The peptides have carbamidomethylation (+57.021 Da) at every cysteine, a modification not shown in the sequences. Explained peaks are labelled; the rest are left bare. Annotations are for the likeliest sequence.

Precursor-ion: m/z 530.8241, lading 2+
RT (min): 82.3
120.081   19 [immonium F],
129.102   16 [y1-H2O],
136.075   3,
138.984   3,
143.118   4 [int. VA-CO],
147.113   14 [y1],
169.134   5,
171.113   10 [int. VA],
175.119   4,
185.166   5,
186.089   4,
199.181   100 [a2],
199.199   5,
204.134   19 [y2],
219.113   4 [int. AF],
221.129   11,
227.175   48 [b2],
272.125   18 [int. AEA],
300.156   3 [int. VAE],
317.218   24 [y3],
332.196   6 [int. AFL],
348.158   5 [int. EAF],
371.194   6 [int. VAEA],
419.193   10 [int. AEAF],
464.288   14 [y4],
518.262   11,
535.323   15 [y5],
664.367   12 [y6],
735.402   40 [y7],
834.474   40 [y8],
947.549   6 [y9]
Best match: LLVAEAFLGK [near certain, 99%]
PTMs: none
Theoretical neutral mass: 1059.6328 Da
Bonds covered: 9 of 9
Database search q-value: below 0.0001
Taxon: Solanum lycopersicum
Order not fixed by the main ion series: none

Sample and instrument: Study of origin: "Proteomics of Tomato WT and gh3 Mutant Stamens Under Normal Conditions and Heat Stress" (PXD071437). The sample analysed here came from Solanum lycopersicum. Sample details: strain: Micro-Tom; material: stamens from 10 mm floral buds. Digestion was done with trypsin. Analysis was carried out on Q Exactive.